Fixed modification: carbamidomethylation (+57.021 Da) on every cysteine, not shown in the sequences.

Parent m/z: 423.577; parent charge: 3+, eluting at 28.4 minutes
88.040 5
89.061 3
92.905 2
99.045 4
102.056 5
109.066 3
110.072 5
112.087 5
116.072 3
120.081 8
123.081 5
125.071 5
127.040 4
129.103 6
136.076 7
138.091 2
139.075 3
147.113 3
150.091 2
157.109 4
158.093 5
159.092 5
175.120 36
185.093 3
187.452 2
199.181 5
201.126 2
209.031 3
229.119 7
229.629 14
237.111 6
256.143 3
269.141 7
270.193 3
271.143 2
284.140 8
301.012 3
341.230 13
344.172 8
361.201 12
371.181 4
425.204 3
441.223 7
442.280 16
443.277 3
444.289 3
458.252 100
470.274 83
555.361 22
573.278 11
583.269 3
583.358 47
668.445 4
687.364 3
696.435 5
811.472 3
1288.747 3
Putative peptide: RLAELLDPWR (confident, 99%)
PTMs: none
Formula: C58H93N17O15
Calculated monoisotopic mass: 1267.7037 Da
Backbone bonds with an ion: 8 of 9
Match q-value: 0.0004
Protein match: Fumarate hydratase class II (fumC, A0A0K2GC26)
Position in protein: 463-472
Protein's organism: Nitrospira moscoviensis
Order not fixed by the main ion series: R1-L2
Interpreted peaks: y3+ = 458.252; b4+ = 470.274; b5+ = 583.358; y1+ = 175.120; a5+ = 555.361; a4+ = 442.280; y3++ = 229.629; b3+ = 341.230; y2+ = 361.201; y4+ = 573.278; PW internal = 284.140; y2-NH3+ = 344.172; y3-NH3+ = 441.223; LD internal = 229.119; imm(D) = 88.040; imm(E) = 102.056; imm(R-NH3) = 112.087; imm(W) = 159.092; b6+ = 696.435; y1-NH3+ = 158.093; a6+ = 668.445; y1-H2O+ = 157.109; PW-CO internal = 256.143; b7+ = 811.472; b2+ = 270.193

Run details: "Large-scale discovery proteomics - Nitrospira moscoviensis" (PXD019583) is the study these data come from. Source organism: Nitrospira moscoviensis. Experimental condition: strain: M-1; genome: NZ_CP011801.1; material: cells; medium: NOB mineral salts medium with nitrite; setting: membrane bioreactor, steady state; extract: membrane protein fraction (DDM solubilised). The digesting enzyme was trypsin. The mass spectrometer used for acquisition was Q Exactive.